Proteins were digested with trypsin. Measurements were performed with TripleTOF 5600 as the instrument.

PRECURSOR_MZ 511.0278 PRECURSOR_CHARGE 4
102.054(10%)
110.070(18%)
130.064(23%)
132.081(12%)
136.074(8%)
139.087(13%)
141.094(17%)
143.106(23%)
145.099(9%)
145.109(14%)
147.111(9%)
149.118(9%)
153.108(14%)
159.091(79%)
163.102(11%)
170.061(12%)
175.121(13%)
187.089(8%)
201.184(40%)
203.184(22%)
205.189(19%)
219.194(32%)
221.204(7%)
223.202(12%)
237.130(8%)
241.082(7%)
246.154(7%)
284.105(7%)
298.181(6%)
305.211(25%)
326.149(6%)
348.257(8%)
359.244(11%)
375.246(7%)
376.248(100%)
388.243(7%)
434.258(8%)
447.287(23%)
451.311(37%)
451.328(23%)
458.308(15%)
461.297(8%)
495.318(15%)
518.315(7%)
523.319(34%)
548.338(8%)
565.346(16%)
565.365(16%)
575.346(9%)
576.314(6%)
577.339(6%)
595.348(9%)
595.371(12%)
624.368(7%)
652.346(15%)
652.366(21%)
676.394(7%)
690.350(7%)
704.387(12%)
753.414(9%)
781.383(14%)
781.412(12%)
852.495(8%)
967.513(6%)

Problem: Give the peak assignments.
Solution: [(102.05, "imm E"), (110.07, "imm H"), (175.12, "y1"), (246.15, "y2"), (305.21, "intact tag"), (348.26, "a1"), (359.24, "y3"), (376.25, "b1"), (447.29, "b2"), (458.31, "y4"), (518.32, "b3"), (575.35, "b4"), (595.37, "y5"), (676.39, "a5"), (704.39, "b5"), (852.50, "y8"), (967.51, "y9")]

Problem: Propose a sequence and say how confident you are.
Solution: [+304.2054]-AAAGELQEDSGLHVLAR
Estimated probability: 99%
Alternatives: none in contention

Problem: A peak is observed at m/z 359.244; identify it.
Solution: m/z: 359.244 | Ion: y3 | Description: the last 3 residues (LAR), charge 1+